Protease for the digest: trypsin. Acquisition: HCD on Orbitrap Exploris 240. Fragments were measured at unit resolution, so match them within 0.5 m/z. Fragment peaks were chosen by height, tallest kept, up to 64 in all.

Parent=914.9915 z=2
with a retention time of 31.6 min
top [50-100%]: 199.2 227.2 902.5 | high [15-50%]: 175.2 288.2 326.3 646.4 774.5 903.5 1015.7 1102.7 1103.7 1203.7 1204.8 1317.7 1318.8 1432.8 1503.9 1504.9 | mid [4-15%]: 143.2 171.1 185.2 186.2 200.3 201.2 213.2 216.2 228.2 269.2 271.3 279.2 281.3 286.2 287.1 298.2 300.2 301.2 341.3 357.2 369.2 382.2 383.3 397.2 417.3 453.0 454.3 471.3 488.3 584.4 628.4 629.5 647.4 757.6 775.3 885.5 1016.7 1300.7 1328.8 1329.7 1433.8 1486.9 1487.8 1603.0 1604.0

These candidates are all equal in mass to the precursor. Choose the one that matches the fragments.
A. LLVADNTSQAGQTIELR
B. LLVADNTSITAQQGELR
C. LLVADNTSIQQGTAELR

C (LLVADNTSIQQGTAELR). b and y ions that find a matching peak: 13 for A, 14 for B and 17 for C.

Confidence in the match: secure
Peaks accounted for: {"175.2": "y1", "199.2": "a2", "227.2": "b2", "271.3": "y2-NH3", "288.2": "y2", "298.2": "a3", "326.3": "b3", "369.2": "a4", "417.3": "y3", "471.3": "y4-NH3", "488.3": "y4", "628.4": "y6-H2O", "646.4": "y6", "647.4": "y6+i", "757.6": "y7-NH3", "774.5": "y7", "775.3": "y7+i", "885.5": "y8-NH3", "902.5": "y8", "903.5": "y8+i", "1015.7": "y9", "1016.7": "y9+i", "1102.7": "y10", "1103.7": "y10+i", "1203.7": "y11", "1204.8": "y11+i", "1300.7": "y12-NH3", "1317.7": "y12", "1318.8": "y12+i", "1432.8": "y13", "1433.8": "y13+i", "1486.9": "y14-NH3", "1487.8": "y14-NH3+i", "1503.9": "y14", "1504.9": "y14+i", "1603.0": "y15", "1604.0": "y15+i"}